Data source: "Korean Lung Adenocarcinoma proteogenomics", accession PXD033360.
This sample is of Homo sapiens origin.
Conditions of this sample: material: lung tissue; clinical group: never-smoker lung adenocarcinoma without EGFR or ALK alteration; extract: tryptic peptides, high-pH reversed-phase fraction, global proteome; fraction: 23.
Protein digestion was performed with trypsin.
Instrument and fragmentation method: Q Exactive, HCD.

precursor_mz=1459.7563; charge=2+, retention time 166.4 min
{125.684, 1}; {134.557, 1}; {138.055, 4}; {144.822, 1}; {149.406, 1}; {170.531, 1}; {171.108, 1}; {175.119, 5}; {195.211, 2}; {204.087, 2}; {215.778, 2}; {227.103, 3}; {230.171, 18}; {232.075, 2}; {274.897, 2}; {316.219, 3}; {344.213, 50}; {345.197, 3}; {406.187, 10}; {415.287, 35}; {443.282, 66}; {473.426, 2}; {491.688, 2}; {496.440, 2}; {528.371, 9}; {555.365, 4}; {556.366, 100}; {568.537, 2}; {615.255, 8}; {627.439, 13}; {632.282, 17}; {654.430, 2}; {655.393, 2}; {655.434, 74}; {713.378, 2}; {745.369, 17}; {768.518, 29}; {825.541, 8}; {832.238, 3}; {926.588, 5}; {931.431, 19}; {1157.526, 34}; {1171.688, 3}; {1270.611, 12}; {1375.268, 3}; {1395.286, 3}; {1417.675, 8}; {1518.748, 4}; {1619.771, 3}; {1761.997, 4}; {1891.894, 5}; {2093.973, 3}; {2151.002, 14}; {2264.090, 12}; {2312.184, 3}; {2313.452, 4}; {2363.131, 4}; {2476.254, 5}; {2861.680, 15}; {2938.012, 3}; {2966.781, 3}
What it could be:
#1 (tmt)-NVLVIGTTGSQTTFLPEGELPEC(cam)AR	0.99
Modified residues: a TMT 6/10/11-plex tag on the N-terminus and carbamidomethylation on C23; Formula: C124[13C]4H209N32[15N]O42S; Calculated monoisotopic mass: 2917.5058 Da; Error: -2.7 ppm; Intensity explained: 87%; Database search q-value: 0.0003; Protein: Protein DDI1 homolog 2 (DDI2, Q5TDH0); Taxon: Homo sapiens; Precursor neutral mass: 2917.498 Da; Residues the ladder does not order: G9-S10, P16-E17, G18-E19, P21-E22, C23-A24
Ion assignments:
- 175.119: y1
- 406.187: y3
- 632.282: y5
- 745.369: y6
- 931.431: y8
- 1157.526: y10
- 1270.611: y11
- 1417.675: y12
- 1619.771: y14
- 1891.894: y17
- 2093.973: y19
- 2151.002: y20
- 2264.090: y21
- 2476.254: y23
- 344.213: b1
- 443.282: b2
- 556.366: b3
- 655.434: b4
- 768.518: b5
- 825.541: b6
- 926.588: b7
- 1171.688: b10
- 1761.997: b15
- 615.255: y5-NH3
- 316.219: a1
- 415.287: a2
- 528.371: a3
- 627.439: a4
- 227.103: PE internal
- 232.075: C(cam)A internal
- 230.171: intact tag